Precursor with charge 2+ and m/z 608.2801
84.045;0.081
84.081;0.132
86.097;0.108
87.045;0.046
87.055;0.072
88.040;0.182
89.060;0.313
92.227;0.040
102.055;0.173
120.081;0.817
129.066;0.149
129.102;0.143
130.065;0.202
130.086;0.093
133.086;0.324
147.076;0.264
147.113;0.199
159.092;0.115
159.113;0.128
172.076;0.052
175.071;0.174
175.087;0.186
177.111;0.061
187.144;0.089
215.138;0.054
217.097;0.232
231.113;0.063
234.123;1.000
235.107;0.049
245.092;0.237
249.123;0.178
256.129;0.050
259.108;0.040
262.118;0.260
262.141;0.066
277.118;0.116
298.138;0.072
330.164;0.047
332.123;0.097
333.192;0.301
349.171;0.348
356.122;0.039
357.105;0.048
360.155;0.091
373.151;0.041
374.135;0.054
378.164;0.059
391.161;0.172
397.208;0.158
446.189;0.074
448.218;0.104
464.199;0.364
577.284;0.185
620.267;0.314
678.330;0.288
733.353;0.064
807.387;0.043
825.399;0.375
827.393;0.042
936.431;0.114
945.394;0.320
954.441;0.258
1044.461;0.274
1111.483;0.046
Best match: NFEFTIDSDK
Estimated confidence: 99%
Formula: C54H78N12O20
Monoisotopic mass: 1214.5455 Da
Mass error: +0.1 ppm
Explained intensity: 61%
Cleavages seen: 8 of 9
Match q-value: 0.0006
Assignments:
* 234.123 = a2
* 120.081 = F immonium
* 825.399 = y7
* 464.199 = y4
* 349.171 = y3
* 678.330 = y6
* 262.118 = b2
* 954.441 = y8
* 245.092 = b2-NH3
* 147.113 = y1
* 577.284 = y5
* 88.040 = D immonium
* 249.123 = internal FT
* 102.055 = E immonium
* 391.161 = b3
* 129.102 = y1-H2O
* 84.081 = K-NH3 immonium
* 277.118 = internal FE
* 936.431 = y8-H2O
* 86.097 = L/I immonium
* 130.086 = y1-NH3
* 360.155 = internal EFT-H2O
* 187.144 = internal TI-CO
* 84.045 = E-H2O immonium
* 446.189 = y4-H2O
* 87.055 = a1
* 262.141 = y2
* 231.113 = internal FT-H2O
* 378.164 = internal EFT
* 215.138 = internal TI
* 374.135 = b3-NH3
* 330.164 = internal TID
* 807.387 = y7-H2O
* 373.151 = b3-H2O
* 259.108 = internal FE-H2O

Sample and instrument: The material is from Drosophila melanogaster. Sample conditions: material: larval hemolymph; genotype: fat body Mgat2-V5-TurboID (Golgi-targeted); treatment: wing disc ablation. The proteins underwent trypsin digestion. Instrument: Q Exactive, HCD.